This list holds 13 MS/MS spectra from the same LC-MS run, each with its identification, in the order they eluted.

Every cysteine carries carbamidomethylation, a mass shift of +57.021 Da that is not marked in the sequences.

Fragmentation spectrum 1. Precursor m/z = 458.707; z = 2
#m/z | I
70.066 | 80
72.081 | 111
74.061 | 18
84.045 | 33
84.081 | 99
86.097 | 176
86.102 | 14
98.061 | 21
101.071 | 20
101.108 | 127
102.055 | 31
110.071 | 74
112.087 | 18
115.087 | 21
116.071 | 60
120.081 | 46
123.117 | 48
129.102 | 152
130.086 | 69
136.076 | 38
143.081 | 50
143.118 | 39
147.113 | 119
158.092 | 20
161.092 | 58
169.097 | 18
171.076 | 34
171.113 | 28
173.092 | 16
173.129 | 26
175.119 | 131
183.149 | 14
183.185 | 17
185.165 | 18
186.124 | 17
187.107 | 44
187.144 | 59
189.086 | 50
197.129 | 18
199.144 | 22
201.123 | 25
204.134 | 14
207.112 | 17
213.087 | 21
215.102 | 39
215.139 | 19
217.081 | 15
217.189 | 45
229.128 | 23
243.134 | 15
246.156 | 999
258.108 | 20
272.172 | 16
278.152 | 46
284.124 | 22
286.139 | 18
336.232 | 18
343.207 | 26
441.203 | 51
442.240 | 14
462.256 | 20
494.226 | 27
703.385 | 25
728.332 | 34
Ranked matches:
1. STSFSEMK | 0.90
Cleavages seen: 4 of 7 | Species: Mus musculus | Observed mass: 915.399 Da
Fragment matches: 147.11 y1 +K, 278.15 y2 +M, 494.23 y4 +SE, 728.33 y6 +SF, 189.09 b2 +ST, 129.10 y1-H2O, 130.09 y1-NH3, 171.08 b2-H2O, 258.11 b3-H2O, 161.09 a2, 74.06 T immonium, 84.05 E-H2O immonium, 84.08 K-NH3 immonium, 101.11 K immonium, 102.06 E immonium, 120.08 F immonium

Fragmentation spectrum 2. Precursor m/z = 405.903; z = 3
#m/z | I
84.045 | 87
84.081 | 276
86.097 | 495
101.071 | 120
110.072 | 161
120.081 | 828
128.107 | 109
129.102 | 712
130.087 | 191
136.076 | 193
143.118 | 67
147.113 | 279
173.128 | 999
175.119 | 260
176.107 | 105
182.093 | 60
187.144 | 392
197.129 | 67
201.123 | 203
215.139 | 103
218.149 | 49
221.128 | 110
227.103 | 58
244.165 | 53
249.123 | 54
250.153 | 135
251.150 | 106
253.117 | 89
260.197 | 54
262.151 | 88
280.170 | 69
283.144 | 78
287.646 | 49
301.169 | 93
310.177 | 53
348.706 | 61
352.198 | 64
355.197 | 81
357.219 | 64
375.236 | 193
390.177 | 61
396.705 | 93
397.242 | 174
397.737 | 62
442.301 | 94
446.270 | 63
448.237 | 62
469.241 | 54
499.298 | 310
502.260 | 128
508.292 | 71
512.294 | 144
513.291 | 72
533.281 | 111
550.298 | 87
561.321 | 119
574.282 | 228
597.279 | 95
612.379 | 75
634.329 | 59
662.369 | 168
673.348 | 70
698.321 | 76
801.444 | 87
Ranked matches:
1. TVTIKVPEKNS | 0.90
Cleavages seen: 4 of 10 | Species: Mus musculus | Observed mass: 1214.687 Da
Fragment matches: 574.28 y5, 287.65 y5++, 673.35 y6 +V, 801.44 y7 +K, 508.29 y9++ +TI, 201.12 b2 +TV, 397.24 b4-H2O, 173.13 a2, 355.20 int(PEK), 442.30 int(VTIK), 469.24 int(PEKN), 84.05 E-H2O immonium, 84.08 K-NH3 immonium, 86.10 L/I immonium

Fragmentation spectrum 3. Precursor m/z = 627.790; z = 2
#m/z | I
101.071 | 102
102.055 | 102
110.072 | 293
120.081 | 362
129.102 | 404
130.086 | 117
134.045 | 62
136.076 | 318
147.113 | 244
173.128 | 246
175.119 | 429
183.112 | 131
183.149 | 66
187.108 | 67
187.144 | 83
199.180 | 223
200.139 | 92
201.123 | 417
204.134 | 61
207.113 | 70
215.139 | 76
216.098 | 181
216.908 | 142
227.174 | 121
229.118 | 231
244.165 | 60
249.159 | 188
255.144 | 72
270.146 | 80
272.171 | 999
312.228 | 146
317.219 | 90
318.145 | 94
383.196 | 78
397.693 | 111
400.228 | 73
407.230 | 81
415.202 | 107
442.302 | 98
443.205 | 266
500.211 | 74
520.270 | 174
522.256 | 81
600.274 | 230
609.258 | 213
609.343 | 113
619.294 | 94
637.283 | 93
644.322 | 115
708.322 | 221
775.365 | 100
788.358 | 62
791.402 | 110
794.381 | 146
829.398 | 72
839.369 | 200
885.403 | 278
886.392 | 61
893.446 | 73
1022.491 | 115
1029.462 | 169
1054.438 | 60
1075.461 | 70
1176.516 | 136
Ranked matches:
1. LSSQMADDM[Oxidation]LK | 0.99
Cleavages seen: 7 of 10 | Species: Mus musculus | Observed mass: 1253.565 Da
Fragment matches: 147.11 y1 +K, 407.23 y3 +M[Oxidation]L, 522.26 y4 +D, 637.28 y5 +D, 708.32 y6 +A, 839.37 y7 +M, 1054.44 y9 +SQ, 201.12 b2 +LS, 129.10 y1-H2O, 130.09 y1-NH3, 644.32 y6-CH4SO, 775.37 y7-CH4SO, 183.11 b2-H2O, 270.15 b3-H2O, 600.27 b6-H2O, 173.13 a2, 101.07 Q immonium

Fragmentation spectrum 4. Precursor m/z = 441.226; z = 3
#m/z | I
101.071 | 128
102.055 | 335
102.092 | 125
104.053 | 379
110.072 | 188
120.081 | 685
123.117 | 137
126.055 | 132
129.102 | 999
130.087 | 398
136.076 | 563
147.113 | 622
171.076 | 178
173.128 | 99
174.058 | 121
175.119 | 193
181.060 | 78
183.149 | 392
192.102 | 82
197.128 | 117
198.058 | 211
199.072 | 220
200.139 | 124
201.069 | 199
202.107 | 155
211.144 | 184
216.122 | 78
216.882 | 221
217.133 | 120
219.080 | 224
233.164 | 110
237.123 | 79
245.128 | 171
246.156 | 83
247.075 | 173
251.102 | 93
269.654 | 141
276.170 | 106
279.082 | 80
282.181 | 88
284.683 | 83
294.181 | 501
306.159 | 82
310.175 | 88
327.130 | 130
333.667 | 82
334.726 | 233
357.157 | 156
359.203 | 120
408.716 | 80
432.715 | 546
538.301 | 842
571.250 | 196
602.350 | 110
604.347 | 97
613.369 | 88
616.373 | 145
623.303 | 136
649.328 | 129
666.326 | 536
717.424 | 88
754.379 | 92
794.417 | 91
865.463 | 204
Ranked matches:
1. MDPLAKPMQYK | 0.99
Cleavages seen: 6 of 10 | Species: Mus musculus | Observed mass: 1320.656 Da
Fragment matches: 147.11 y1 +K, 310.18 y2 +Y, 666.33 y5 +PMQ, 333.67 y5++, 794.42 y6 +K, 865.46 y7 +A, 538.30 y9++ +PL, 359.20 y9+++, 247.08 b2 +MD, 129.10 y1-H2O, 130.09 y1-NH3, 219.08 a2, 282.18 int(PLA), 357.16 int(PMQ), 101.07 Q immonium, 104.05 M immonium, 136.08 Y immonium

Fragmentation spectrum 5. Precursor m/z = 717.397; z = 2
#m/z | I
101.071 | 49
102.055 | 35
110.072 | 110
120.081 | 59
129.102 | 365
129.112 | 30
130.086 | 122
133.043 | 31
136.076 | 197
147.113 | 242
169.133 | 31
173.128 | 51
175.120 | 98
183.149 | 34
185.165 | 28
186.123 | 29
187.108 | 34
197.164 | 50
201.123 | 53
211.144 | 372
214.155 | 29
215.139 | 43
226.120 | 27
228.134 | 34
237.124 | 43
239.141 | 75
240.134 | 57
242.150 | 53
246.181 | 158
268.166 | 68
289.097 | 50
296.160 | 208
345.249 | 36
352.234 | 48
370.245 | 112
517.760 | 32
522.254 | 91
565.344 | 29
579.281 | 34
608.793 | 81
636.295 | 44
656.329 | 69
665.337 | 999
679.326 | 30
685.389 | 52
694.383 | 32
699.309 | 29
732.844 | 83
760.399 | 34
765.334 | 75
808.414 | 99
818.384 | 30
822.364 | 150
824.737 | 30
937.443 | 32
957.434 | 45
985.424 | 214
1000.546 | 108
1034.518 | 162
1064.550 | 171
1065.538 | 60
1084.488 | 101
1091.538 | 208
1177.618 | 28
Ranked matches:
1. KQIPCIVSM[Oxidation]LTK | 0.90
Cleavages seen: 4 of 11 | Species: Mus musculus | Observed mass: 1432.779 Da
Fragment matches: 147.11 y1 +K, 694.38 y6, 1064.55 y9 +PCI, 1177.62 y10 +I, 370.25 b3 +KQI, 129.10 y1-H2O, 130.09 y1-NH3, 1000.55 y9-CH4SO, 240.13 b2-NH3, 352.23 b3-H2O, 101.07 Q immonium, 133.04 C(cam) immonium

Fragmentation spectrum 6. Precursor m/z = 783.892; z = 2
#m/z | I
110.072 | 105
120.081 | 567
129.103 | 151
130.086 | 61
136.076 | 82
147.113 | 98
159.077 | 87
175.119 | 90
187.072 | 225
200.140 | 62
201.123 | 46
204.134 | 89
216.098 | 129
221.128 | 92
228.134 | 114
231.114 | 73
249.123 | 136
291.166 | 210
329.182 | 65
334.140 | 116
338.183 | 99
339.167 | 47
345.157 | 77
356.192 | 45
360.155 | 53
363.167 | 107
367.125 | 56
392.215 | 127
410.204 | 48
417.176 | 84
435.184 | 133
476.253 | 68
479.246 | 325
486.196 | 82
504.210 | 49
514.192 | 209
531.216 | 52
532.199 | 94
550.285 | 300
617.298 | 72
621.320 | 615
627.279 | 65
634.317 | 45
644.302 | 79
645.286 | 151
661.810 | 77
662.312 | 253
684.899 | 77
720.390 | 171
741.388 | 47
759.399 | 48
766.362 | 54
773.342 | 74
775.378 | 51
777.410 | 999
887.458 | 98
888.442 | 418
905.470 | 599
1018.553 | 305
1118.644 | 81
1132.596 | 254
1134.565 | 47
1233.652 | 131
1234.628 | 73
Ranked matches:
1. GEFTNLQGVAASTSGK | 0.99
Cleavages seen: 14 of 15 | Species: Mus musculus | Observed mass: 1565.769 Da
Fragment matches: 147.11 y1 +K, 204.13 y2 +G, 291.17 y3 +S, 392.22 y4 +T, 479.25 y5 +S, 550.29 y6 +A, 621.32 y7 +A, 720.39 y8 +V, 777.41 y9 +G, 905.47 y10 +Q, 1018.55 y11 +L, 1132.60 y12 +N, 1233.65 y13 +T, 187.07 b2 +GE, 334.14 b3 +F, 435.18 b4 +T, 662.31 b6 +NL, 129.10 y1-H2O, 130.09 y1-NH3, 759.40 y9-H2O, 887.46 y10-H2O, 888.44 y10-NH3, 417.18 b4-H2O, 531.22 b5-H2O, 532.20 b5-NH3, 644.30 b6-H2O, 645.29 b6-NH3, 773.34 b7-NH3, 159.08 a2, 634.32 a6, 775.38 parent-NH3++, 200.14 int(NL-CO), 216.10 int(TN), 221.13 int(FT-CO), 228.13 int(NL), 231.11 int(FT-H2O), 249.12 int(FT), 329.18 int(TNL), 345.16 int(FTN-H2O), 356.19 int(NLQ), 363.17 int(FTN), 476.25 int(FTNL), 120.08 F immonium

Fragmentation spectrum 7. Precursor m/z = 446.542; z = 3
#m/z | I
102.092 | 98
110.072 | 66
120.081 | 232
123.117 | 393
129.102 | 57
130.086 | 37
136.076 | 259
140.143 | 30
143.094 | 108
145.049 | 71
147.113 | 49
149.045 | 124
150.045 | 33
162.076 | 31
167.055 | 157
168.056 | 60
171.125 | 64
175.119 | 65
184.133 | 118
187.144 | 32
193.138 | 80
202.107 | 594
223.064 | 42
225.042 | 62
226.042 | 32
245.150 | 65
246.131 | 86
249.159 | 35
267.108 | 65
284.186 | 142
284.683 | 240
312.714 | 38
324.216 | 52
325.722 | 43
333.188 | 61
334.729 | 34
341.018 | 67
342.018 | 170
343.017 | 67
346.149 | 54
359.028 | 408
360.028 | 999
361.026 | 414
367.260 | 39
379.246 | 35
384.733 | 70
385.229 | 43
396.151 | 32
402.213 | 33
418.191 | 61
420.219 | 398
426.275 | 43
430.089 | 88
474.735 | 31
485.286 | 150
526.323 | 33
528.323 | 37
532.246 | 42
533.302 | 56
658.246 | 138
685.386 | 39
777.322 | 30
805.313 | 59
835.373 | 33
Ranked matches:
1. HEEFDFISGTR | 0.99
Cleavages seen: 7 of 10 | Observed mass: 1336.604 Da
Fragment matches: 175.12 y1 +R, 333.19 y3 +GT, 420.22 y4 +S, 533.30 y5 +I, 267.11 b2 +HE, 396.15 b3 +E, 658.25 b5 +FD, 805.31 b6 +F, 402.21 y4-H2O, 777.32 a6, 110.07 H immonium, 120.08 F immonium

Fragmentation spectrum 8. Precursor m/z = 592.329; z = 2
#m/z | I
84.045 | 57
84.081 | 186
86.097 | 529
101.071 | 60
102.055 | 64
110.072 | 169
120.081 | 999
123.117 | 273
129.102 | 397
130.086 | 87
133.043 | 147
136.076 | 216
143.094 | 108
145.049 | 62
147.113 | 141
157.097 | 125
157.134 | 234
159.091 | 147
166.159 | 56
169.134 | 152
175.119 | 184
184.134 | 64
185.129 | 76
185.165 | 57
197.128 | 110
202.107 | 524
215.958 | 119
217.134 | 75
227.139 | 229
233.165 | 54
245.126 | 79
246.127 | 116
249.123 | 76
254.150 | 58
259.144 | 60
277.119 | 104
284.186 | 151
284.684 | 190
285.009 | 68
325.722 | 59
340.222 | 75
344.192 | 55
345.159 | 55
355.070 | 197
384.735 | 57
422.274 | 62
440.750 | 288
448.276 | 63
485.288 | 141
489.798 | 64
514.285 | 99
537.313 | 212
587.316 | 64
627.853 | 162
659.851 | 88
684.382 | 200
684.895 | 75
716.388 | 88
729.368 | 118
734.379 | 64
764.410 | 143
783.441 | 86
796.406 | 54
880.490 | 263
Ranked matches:
1. GVFPVFDKFK | 0.99
Cleavages seen: 5 of 9 | Species: Mus musculus | Observed mass: 1182.643 Da
Fragment matches: 147.11 y1 +K, 422.27 y3 +KF, 783.44 y6 +VFD, 880.49 y7 +P, 440.75 y7++, 514.29 y8++ +F, 157.10 b2 +GV, 130.09 y1-NH3, 129.10 a2, 587.32 int(PVFDK), 84.08 K-NH3 immonium, 120.08 F immonium

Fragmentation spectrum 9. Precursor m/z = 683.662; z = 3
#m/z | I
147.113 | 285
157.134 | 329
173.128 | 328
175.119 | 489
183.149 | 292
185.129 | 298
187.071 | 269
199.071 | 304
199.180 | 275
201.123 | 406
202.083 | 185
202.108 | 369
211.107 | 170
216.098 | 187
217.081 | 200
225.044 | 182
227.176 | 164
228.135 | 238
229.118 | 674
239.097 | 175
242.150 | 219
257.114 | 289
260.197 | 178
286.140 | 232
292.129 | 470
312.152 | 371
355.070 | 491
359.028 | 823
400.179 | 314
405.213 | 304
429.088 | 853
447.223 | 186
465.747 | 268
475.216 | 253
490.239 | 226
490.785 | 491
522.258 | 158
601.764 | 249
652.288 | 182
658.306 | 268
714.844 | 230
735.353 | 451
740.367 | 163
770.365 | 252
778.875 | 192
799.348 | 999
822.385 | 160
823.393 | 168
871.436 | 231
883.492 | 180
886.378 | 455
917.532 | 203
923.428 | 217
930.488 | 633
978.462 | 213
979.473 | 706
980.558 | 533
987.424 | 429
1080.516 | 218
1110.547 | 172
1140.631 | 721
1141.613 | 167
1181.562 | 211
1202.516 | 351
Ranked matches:
1. ESLYQLLSQTSPENM[Oxidation]HR | 0.99
Cleavages seen: 9 of 16 | Species: Mus musculus | Observed mass: 2047.964 Da
Fragment matches: 175.12 y1 +R, 799.35 y6, 400.18 y6++, 886.38 y7 +S, 987.42 y8 +T, 1202.52 y10 +SQ, 601.76 y10++, 658.31 y11++ +L, 714.84 y12++ +L, 778.88 y13++ +Q, 217.08 b2 +ES, 735.35 y6-CH4SO, 822.39 y7-CH4SO, 923.43 y8-CH4SO, 770.37 y13-NH3++, 199.07 b2-H2O, 312.15 b3-H2O, 475.22 b4-H2O, 286.14 int(TSP), 405.21 int(LYQ), 823.39 y7-CH4SO iso1

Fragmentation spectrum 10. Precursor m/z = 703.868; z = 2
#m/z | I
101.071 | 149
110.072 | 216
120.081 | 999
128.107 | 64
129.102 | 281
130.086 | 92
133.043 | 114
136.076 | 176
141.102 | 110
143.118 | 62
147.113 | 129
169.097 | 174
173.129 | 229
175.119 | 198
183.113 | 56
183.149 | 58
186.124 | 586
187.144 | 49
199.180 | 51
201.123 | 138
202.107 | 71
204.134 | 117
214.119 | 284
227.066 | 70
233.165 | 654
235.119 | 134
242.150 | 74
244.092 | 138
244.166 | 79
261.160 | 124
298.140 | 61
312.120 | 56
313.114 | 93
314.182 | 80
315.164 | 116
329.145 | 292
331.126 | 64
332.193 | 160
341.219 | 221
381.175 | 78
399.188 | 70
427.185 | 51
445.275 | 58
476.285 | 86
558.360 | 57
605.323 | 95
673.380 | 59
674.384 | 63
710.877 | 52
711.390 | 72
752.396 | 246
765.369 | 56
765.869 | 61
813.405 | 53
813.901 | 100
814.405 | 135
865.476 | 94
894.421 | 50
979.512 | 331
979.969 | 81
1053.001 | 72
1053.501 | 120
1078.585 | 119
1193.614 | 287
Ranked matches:
1. NVDVNLFESTIR | 0.99
Cleavages seen: 8 of 11 | Species: Mus musculus | Observed mass: 1405.721 Da
Fragment matches: 175.12 y1 +R, 476.29 y4 +STI, 605.32 y5 +E, 752.40 y6 +F, 865.48 y7 +L, 979.51 y8 +N, 1078.59 y9 +V, 1193.61 y10 +D, 214.12 b2 +NV, 329.15 b3 +D, 312.12 b3-NH3, 186.12 a2, 120.08 F immonium

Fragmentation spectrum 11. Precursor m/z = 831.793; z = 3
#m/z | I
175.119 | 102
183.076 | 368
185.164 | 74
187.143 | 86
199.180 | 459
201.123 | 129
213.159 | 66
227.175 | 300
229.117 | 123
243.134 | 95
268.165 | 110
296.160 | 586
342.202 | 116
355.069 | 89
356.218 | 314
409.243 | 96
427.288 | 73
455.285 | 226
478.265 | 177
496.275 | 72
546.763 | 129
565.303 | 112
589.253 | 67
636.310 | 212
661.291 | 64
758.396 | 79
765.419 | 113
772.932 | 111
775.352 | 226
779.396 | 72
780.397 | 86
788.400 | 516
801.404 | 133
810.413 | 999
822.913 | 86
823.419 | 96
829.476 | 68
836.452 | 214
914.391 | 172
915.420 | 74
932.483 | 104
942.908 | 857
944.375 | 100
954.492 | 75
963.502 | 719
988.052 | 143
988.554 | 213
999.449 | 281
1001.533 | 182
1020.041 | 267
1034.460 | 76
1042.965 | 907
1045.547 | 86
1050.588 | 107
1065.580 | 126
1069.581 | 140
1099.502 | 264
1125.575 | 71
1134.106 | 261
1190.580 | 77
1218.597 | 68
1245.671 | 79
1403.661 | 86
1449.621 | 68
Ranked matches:
1. LLEVIPSRYSSPTTIATVMSLSK | 0.90
Cleavages seen: 10 of 22 | Species: Mus musculus | Observed mass: 2492.357 Da
Fragment matches: 565.30 y5, 765.42 y7 +TV, 836.45 y8 +A, 1050.59 y10 +TI, 963.50 y18++, 1020.04 y19++ +I, 1069.58 y20++ +V, 1134.11 y21++ +E, 227.18 b2 +LL, 356.22 b3 +E, 455.29 b4 +V, 1245.67 b11, 772.93 b14++ +PTT, 829.48 b15++ +I, 954.49 y18-H2O++, 1125.58 y21-NH3++, 1065.58 b20-NH3++, 199.18 a2, 427.29 a4, 342.20 int(LEV)

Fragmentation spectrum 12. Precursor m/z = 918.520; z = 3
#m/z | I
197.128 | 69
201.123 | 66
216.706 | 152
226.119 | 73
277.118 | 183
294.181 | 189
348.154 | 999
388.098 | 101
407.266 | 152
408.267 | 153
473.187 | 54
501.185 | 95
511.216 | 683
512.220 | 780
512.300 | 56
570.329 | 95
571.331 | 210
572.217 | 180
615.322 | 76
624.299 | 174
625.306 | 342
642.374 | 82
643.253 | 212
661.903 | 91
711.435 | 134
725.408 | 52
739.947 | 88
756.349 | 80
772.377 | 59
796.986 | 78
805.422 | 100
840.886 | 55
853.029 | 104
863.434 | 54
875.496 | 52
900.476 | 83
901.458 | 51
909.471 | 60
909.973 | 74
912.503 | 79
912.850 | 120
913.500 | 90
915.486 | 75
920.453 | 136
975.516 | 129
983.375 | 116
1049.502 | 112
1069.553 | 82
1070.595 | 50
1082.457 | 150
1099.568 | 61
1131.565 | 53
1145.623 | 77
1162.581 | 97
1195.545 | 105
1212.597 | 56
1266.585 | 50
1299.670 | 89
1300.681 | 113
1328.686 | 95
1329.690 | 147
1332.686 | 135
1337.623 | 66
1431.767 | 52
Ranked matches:
1. RPLRSTGVALSIAVGLLEGTFPNTGAR | 0.90
Cleavages seen: 9 of 26 | Species: Mus musculus | Observed mass: 2752.538 Da
Fragment matches: 615.32 y6, 863.43 y8 +TF, 920.45 y9 +G, 1049.50 y10 +E, 1162.58 y11 +L, 1332.69 y13 +GL, 1431.77 y14 +V, 711.44 b6, 661.90 b13++, 739.95 b15++ +VG, 853.03 b17++ +LL, 912.50 parent-H2O+++, 912.85 parent-NH3+++

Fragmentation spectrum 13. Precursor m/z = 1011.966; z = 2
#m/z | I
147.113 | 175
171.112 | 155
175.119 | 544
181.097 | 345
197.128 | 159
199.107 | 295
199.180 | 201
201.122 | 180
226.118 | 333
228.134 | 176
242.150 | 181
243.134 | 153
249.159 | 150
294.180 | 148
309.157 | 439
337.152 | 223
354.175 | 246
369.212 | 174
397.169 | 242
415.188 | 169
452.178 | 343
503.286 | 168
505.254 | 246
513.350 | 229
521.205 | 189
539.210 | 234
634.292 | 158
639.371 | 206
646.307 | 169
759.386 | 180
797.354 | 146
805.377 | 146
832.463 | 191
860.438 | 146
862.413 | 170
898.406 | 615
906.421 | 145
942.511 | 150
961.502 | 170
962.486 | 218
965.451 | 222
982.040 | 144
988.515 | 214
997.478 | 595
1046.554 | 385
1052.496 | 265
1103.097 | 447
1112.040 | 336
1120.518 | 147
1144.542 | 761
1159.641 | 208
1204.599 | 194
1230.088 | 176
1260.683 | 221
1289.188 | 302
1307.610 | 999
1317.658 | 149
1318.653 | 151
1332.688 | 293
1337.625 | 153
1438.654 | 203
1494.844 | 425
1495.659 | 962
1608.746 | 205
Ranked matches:
1. DTPTLGMYFVTYEGLCR | 0.99
Cleavages seen: 11 of 16 | Species: Mus musculus | Observed mass: 2021.917 Da
Fragment matches: 175.12 y1 +R, 505.25 y4 +GLC, 634.29 y5 +E, 797.35 y6 +Y, 898.41 y7 +T, 997.48 y8 +V, 1144.54 y9 +F, 1307.61 y10 +Y, 1438.65 y11 +M, 1495.66 y12 +G, 1608.75 y13 +L, 415.19 b4, 397.17 b4-H2O, 369.21 int(PTLG)

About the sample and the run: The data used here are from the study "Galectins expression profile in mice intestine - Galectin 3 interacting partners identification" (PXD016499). Organism of origin: Mus musculus. Conditions of this sample: strain: C57BL/6; material: jejunum enterocytes. The digest was prepared with trypsin. Fragmentation: HCD.